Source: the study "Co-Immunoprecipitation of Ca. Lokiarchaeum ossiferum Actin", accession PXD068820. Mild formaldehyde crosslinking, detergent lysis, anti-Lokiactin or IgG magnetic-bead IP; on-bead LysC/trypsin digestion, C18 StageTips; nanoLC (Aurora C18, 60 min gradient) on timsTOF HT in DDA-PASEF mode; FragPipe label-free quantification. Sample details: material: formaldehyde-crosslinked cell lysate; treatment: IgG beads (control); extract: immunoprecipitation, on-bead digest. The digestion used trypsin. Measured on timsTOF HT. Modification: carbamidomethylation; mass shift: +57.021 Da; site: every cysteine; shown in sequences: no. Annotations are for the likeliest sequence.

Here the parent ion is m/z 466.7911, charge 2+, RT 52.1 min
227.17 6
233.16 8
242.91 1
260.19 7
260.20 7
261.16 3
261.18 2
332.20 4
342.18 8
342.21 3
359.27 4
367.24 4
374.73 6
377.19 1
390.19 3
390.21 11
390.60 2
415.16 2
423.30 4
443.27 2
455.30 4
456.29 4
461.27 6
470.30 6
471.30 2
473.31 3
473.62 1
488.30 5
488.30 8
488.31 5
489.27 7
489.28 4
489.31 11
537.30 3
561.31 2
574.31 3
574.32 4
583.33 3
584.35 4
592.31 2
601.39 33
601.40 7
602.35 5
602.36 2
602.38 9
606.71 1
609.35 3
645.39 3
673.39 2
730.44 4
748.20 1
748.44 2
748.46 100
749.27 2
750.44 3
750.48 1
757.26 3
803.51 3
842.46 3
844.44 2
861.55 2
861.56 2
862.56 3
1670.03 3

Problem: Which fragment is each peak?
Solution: y2 at 260.20 | b3 at 332.20 | y3 at 359.27 | y6++ at 374.73 | y4-H2O at 470.30 | y4 at 488.30 | int FIEV at 489.27 | b5 at 574.32 | y5 at 601.39 | b6 at 673.39 | y6-H2O at 730.44 | y6 at 748.46 | y7 at 861.55

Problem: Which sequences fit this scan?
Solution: ALFIEVLK (prob. 99%)

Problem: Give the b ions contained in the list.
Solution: b3, b5 and b6.

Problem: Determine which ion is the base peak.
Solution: m/z 748.46 is due to y6, that is, the last 6 residues (FIEVLK), charge 1+.

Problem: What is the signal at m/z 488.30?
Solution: m/z 488.30 = y4; the last 4 residues (EVLK), charge 1+.